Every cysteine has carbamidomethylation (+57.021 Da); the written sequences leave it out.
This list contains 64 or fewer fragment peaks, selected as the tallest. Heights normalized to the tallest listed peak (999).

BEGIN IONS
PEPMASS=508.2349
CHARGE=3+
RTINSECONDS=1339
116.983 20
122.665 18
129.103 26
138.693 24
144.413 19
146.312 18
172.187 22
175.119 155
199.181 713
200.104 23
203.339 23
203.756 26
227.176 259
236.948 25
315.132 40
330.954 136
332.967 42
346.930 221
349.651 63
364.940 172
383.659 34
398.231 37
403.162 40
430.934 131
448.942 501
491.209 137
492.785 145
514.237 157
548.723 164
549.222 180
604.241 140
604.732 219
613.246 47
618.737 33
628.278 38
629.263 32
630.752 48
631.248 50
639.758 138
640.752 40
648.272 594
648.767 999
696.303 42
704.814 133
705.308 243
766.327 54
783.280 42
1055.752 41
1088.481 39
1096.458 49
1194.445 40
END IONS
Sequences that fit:
1. LLAQDSEHN[Deamidated]HSDR | 75%
2. LLAQ[Deamidated]DSEHNHSDR | 25%
From protein: Voltage-dependent L-type calcium channel subunit beta-3 (CACNB3, P54284)
Protein positions: 459-471
Organism: Homo sapiens
Neutral mass: 1521.683 Da
Identified fragments for the first candidate: y1 +R = 175.119 | y4 +HSD = 514.237 | y5 +N[Deamidated] = 629.263 | y5 2+ = 315.132 | y6 +H = 766.327 | y6 2+ = 383.659 | y9 2+ +DSE = 549.222 | y10 2+ +Q = 613.246 | y11 2+ +A = 648.767 | y12 2+ +L = 705.308 | b2 +LL = 227.176 | y10-H2O 2+ = 604.241 | y10-NH3 2+ = 604.732 | y11-H2O 2+ = 639.758 | y12-H2O 2+ = 696.303 | a2 = 199.181 | internal AQ = 200.104

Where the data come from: In terms of species, the sample is from Homo sapiens. Protease for the digest: trypsin. Fragmented using HCD.